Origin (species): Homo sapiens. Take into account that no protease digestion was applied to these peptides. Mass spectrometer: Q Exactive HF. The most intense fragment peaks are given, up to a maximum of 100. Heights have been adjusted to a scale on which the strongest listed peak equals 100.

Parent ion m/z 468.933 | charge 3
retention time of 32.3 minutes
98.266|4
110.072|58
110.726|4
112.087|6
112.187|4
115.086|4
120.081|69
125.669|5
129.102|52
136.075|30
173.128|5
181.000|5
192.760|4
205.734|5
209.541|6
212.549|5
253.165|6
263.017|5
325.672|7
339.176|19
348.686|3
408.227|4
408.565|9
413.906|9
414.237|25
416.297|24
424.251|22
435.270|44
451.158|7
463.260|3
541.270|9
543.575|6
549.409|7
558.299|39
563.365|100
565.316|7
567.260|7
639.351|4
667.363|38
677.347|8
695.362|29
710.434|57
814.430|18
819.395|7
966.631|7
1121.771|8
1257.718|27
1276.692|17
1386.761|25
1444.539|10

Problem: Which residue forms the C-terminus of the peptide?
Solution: Phenylalanine, symbol F.

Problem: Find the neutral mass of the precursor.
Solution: 1403.777 Da, from (m/z − 1.00728) × 3.

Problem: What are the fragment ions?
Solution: 110.072 (Imm-H), 112.087 (Imm-R-NH3), 120.081 (Imm-F), 339.176 (b6-H2O^2), 424.251 (y6^2), 435.270 (y3), 463.260 (parent-NH3^3), 541.270 (b5-NH3), 558.299 (b5), 563.365 (y4), 667.363 (a6), 677.347 (b6-H2O), 695.362 (b6), 710.434 (y5), 1276.692 (y10)

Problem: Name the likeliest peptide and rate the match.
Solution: KTRGDHFKLRF, 0.99

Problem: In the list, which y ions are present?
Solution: y3, y4, y5, y6 and y10.

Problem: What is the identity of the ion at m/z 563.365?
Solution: Peak m/z 563.365 -> y4: the last 4 residues (KLRF), charge 1+.

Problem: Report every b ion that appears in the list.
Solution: b5 and b6.